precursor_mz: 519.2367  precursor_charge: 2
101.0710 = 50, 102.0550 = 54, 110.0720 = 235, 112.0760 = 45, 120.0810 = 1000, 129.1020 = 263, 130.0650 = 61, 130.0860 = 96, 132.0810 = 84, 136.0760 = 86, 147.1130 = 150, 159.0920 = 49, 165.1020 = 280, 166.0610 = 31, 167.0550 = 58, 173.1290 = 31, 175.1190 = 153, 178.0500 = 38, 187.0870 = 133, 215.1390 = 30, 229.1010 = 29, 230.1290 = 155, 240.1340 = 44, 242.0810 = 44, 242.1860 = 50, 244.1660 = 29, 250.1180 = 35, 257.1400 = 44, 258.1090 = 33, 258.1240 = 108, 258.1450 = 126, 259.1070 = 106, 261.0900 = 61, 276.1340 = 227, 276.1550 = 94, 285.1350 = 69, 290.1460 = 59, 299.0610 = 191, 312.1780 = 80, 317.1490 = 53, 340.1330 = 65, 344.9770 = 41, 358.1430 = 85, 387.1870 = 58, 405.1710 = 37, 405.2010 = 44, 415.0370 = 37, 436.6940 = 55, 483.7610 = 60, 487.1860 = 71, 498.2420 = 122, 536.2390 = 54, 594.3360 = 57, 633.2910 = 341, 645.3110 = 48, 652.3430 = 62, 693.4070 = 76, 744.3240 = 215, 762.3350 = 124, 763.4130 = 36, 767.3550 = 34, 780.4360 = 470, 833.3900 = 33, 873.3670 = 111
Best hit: FQEPMEEK
Certainty: confident, 99%
Close rivals: -
Mods: none; Bonds covered: 6 of 7; Measured neutral mass: 1036.459 Da; Termini: one end was not made by the enzyme
Labelled peaks: Imm-Q (101.0710), Imm-E (102.0550), Imm-F (120.0810), y1-H2O+ (129.1020), y1-NH3+ (130.0860), y1+ (147.1130), int(PM) (229.1010), int(QE) (258.1090), b2-H2O+ (258.1240), y2-H2O+ (258.1450), b2-NH3+ (259.1070), int(ME) (261.0900), b2+ (276.1340), y2+ (276.1550), y5++ (317.1490), int(EPM-H2O) (340.1330), int(EPM) (358.1430), y3-H2O+ (387.1870), y3+ (405.2010), y7-H2O++ (436.6940), int(EPME) (487.1860), y4+ (536.2390), y5+ (633.2910), y6-H2O+ (744.3240), y6+ (762.3350), y7-NH3+ (873.3670)

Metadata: The proteins had been digested by trypsin. MS instrument: Q Exactive HF-X.